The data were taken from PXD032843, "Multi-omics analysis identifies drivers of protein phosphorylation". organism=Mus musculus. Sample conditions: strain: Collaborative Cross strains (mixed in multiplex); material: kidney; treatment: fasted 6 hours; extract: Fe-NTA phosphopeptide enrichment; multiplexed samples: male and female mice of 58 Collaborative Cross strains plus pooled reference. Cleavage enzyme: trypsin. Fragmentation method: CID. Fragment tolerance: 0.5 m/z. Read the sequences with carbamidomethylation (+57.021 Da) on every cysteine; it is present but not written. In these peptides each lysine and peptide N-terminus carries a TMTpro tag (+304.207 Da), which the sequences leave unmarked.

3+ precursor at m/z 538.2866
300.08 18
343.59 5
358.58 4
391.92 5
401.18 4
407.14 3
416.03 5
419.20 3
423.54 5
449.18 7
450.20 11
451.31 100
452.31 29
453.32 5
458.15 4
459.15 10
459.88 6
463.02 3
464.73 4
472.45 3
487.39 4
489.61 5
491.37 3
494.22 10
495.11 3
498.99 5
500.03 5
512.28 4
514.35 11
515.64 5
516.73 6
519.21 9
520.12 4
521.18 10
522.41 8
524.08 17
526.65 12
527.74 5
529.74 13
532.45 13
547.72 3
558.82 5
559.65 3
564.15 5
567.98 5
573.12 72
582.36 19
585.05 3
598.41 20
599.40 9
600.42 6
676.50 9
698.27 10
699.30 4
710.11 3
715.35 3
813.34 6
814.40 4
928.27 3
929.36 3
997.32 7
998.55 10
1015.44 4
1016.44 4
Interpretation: S(+79.97)ILDDSFK - 0.99
Modifications: phosphorylation on S1; Chemical formula: C57[13C]14H116N11[15N]4O24P; Calculated monoisotopic mass: 1611.8406 Da; Explained intensity: 47%; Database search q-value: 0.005; Protein match: Hephaestin (Heph, Q9Z0Z4); Species: Mus musculus; Order not fixed by the main ion series: S1-L3, D5-S6
Fragment annotation:
mz,ion
451.31,y1
452.31,y1 M+1
459.15,b6-H3PO4²⁺
487.39,b2-H3PO4
532.45,parent-H2O³⁺
573.12,b7-H2O²⁺
598.41,y2
599.40,y2 M+1
698.27,b3
699.30,b3 M+1
715.35,b4-H3PO4
813.34,b4
1015.44,b6